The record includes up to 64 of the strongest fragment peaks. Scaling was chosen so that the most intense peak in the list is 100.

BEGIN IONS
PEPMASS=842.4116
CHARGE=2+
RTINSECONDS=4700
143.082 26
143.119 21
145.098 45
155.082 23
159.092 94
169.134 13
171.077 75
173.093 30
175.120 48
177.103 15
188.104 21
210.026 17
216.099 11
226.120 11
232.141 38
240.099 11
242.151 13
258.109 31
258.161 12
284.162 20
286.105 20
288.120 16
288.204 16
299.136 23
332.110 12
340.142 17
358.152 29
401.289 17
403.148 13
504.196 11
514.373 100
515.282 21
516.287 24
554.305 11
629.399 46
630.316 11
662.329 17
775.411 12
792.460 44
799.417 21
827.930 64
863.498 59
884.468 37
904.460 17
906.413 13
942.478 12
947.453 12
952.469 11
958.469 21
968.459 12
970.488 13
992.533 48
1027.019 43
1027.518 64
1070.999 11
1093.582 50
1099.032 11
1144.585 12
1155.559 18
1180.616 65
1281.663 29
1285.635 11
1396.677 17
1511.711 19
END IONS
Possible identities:
#1 TAN(+0.98)DTSTEAYN(+0.98)LLLR 99%
Formula: C71H114N18O29; Monoisotopic mass: 1682.7999 Da; Explained intensity: 41%; Bond coverage: 13 of 14; Residues whose order the peaks leave open: T1-A2
Peaks accounted for:
a2	145.098
b2-18	155.082
b2	173.093
y1	175.120
b3	288.120
y2	288.204
internal-N(+0.98)DT	332.110
y3	401.289
b4	403.148
b5	504.196
y4	514.373
y5	629.399
y6	792.460
y7	863.498
y8	992.533
y9	1093.582
y10	1180.616
y11	1281.663
y12	1396.677
y13	1511.711

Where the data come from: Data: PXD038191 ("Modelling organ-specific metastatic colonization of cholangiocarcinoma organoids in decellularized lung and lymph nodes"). The sample under study is from Homo sapiens. Sample conditions: material: decellularized lung tissue. The proteins were cleaved with trypsin. Instrument: Orbitrap Fusion Lumos, HCD.